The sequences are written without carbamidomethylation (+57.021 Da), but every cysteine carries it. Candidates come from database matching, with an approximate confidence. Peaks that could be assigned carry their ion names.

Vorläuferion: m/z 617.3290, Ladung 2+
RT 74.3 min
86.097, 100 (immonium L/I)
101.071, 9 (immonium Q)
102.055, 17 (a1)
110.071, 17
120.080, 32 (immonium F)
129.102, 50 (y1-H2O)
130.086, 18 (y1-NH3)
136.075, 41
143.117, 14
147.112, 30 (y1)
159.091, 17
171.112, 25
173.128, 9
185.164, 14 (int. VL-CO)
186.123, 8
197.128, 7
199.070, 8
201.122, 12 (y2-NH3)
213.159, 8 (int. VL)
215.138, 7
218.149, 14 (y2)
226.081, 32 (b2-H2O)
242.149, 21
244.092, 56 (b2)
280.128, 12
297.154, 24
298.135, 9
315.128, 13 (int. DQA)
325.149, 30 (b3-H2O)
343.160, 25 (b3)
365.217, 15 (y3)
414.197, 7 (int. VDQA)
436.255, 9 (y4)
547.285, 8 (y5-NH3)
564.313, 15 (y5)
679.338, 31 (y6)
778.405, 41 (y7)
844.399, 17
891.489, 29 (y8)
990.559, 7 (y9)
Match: ENVLVDQAFAK - 99%
Mods: none
Calculated mass: 1232.6401 Da
Precursor error: +2.7 ppm
Cleavages seen: 9 of 10
Measured neutral mass: 1232.643 Da
Stretches of unproven order: E1-N2

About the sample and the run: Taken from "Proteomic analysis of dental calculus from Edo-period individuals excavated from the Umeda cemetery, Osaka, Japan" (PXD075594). The sample: organism: Homo sapiens; material: dental calculus (archaeological). The digestion used trypsin. Instrument and fragmentation method: Q Exactive Plus, HCD.